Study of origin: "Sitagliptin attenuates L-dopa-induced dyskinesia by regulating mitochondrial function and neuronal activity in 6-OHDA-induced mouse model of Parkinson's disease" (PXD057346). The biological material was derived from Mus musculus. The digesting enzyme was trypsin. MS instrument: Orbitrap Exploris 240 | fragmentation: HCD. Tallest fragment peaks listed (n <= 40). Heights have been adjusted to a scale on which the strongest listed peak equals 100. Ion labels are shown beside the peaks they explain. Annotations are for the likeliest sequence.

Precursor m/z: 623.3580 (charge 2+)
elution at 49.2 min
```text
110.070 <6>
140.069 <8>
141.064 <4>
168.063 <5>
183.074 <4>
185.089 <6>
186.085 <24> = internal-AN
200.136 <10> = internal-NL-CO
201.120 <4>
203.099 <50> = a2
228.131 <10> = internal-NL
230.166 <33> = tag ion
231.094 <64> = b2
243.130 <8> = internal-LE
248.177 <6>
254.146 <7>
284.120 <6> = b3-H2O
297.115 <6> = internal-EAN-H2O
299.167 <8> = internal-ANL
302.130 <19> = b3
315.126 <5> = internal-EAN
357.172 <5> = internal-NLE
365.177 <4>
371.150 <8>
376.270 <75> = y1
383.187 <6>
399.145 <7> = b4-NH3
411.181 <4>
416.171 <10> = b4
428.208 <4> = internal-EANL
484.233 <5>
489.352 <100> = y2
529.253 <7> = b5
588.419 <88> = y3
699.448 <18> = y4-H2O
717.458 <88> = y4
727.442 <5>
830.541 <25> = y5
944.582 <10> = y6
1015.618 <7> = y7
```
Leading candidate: TEANLEVLK[TMT6plex] (confidence 99%)
Modifications: a TMT 6/10/11-plex tag on K9
Share of listed intensity explained: 89%
Backbone bonds with an ion: 7 of 8
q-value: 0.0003
Species: Mus musculus
Precursor neutral mass: 1244.701 Da